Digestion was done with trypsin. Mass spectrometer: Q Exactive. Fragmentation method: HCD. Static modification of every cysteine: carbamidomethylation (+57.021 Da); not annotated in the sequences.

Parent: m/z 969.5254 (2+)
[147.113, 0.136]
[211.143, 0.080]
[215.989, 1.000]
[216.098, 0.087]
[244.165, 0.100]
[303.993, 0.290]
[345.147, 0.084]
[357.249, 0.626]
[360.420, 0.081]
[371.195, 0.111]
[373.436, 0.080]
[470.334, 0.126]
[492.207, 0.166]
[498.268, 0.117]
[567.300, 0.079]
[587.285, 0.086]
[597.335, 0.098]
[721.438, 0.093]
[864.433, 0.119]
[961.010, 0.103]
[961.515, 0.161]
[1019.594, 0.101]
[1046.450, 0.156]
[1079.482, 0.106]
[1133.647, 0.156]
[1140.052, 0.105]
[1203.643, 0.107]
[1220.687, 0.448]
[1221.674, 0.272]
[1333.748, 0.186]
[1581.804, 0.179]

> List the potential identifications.
FSQELLSNGQLNHLPLK - 99%

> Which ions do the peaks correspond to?
147.113 y1, 211.143 int. LP, 216.098 int. SQ, 357.249 y3, 371.195 int. QEL, 470.334 y4, 492.207 b4, 587.285 b5-H2O, 721.438 y6, 961.010 p-NH3^2, 961.515 p-NH3^2 iso1, 1019.594 y9, 1133.647 y10, 1203.643 y11-NH3, 1220.687 y11, 1333.748 y12, 1581.804 b14

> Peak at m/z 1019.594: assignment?
m/z: 1019.594 | Ion: y9 | Description: the last 9 residues (GQLNHLPLK), charge 1+

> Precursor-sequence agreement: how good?
Theoretical m/z 969.5258; mass error -0.4 ppm.

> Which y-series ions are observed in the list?
y1, y3, y4, y6, y9, y10, y11 and y12.